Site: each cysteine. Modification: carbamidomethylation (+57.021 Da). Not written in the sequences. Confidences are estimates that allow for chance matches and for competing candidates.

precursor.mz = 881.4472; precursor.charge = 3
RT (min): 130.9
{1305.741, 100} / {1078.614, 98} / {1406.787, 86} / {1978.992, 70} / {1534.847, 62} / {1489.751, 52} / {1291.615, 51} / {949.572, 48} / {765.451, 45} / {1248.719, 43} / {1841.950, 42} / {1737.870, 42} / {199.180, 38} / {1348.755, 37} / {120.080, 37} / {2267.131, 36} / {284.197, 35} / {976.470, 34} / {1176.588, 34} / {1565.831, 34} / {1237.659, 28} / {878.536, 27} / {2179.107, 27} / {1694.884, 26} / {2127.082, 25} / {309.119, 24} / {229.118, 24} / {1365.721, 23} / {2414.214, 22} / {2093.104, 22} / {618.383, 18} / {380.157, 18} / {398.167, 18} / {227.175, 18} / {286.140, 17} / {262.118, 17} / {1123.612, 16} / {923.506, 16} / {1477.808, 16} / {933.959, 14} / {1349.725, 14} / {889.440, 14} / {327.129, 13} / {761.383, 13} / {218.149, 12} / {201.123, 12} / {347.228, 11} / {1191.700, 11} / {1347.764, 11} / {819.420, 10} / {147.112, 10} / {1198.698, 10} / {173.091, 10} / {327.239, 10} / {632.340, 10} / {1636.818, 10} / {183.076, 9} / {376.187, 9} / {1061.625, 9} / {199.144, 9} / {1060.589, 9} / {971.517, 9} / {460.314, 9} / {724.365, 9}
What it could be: {"IDFSSILETFK[+70.0419]DSLSQEQEVTR": 0.85}
Mods: butyrylation on K11
Formula: C116H184N28O42
Calculated mass: 2641.3123 Da
Precursor error: +2.8 ppm
Share of listed intensity explained: 24%
Backbone bonds with an ion: 12 of 21
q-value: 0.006
From protein: Bacterial non-heme ferritin (ftnA, Q99SZ3)
Location: 78-99
Measured neutral mass: 2641.320 Da
Residues the ladder does not order: I1-D2, S4-L7, S13-L14, Q18-R22
Peak identities: 120.080 imm F, 201.123 a2, 229.118 b2, 376.187 b3, 632.340 y5, 761.383 y6, 889.440 y7, 933.959 y15 2+, 976.470 y8, 1176.588 y10, 1291.615 y11, 1489.751 y12, 1636.818 y13, 1737.870 y14, 2267.131 y19, 2414.214 y20

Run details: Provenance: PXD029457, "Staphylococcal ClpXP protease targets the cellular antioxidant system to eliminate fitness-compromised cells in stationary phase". In terms of species, the sample is from Staphylococcus aureus. The proteins underwent trypsin digestion. The spectra were recorded on Orbitrap Fusion Lumos.